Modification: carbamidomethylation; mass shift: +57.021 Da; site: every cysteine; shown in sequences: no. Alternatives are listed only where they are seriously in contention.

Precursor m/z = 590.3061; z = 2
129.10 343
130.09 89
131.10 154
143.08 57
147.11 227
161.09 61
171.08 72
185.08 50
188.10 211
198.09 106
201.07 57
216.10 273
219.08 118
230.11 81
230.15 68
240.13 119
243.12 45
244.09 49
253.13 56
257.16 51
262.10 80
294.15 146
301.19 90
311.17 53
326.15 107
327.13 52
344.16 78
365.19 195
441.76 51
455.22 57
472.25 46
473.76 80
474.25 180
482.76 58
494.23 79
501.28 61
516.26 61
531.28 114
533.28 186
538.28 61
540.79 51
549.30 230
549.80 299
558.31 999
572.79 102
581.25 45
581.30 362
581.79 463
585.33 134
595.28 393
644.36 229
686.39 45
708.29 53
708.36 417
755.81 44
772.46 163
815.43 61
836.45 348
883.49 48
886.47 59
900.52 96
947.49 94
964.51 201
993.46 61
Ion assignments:
129.10 → y1-H2O
130.09 → y1-NH3
147.11 → y1
188.10 → a2
198.09 → b2-H2O
216.10 → b2
219.08 → AM(+15.99) internal
230.11 → TQ internal
230.15 → y2-CH4SO
257.16 → QK internal
294.15 → y2
301.19 → y3-CH4SO
326.15 → b3-H2O
327.13 → b3-NH3
344.16 → b3
365.19 → y3
455.22 → b4-NH3
472.25 → b4
473.76 → y8-H2O^2
474.25 → y8-NH3^2
482.76 → y8^2
494.23 → y4
501.28 → y9-CH4SO^2
531.28 → y5-CH4SO
533.28 → y9^2
558.31 → p-CH4SO^2
581.30 → p-H2O^2
581.79 → p-NH3^2
585.33 → b5
595.28 → y5
644.36 → y6-CH4SO
686.39 → b6
708.36 → y6
772.46 → y7-CH4SO
815.43 → b7
836.45 → y7
886.47 → b8
900.52 → y8-CH4SO
947.49 → y8-NH3
964.51 → y8
Proposed peptide: NTQKITEAM(+15.99)K (99%)
Chemical formula: C48H86N14O18S
Precursor mass error: +1.0 ppm
Intensity explained: 79%
Bonds covered: 9 of 9
Protein: ATP synthase gamma chain 1, chloroplastic (ATPC1, Q01908)
Residues: 65-74

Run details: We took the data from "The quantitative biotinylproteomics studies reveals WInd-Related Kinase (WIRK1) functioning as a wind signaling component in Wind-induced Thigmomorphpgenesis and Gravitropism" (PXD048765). Species sampled: Arabidopsis thaliana. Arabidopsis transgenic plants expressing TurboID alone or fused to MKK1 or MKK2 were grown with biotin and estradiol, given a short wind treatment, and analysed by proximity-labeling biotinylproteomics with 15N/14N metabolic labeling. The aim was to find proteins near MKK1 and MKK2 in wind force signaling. Sample details: material: aerial parts; treatment: wind 4 m/s for 5 min; genotype: MKK1-TurboID transgenic. Note that the instrument was Orbitrap Fusion Lumos.